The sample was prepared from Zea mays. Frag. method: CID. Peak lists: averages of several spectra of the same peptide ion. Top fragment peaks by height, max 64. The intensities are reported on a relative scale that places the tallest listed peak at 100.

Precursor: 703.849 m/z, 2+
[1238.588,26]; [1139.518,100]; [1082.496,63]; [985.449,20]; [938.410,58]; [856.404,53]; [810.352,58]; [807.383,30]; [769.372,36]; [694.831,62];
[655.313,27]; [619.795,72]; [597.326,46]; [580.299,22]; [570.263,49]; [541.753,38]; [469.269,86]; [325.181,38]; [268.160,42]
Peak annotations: b3 268.160, b4 325.181, y4 469.269, y10 2+ 541.753, y11 2+ 570.263, y5-NH3 580.299, y5 597.326, y12 2+ 619.795, y13 2+ 655.313, precursor-H2O 2+ 694.831, y7 769.372, b9 810.352, y8 856.404, b10 938.410, y9 985.449, y10 1082.496, y11 1139.518, y12 1238.588
Matches:
#1 PAVGPESGDQPPQK 99%
Modifications: none | Chemical formula: C60H95N17O22 | Explained intensity: 97% | Order not fixed by the main ion series: G8-D9, P11-K14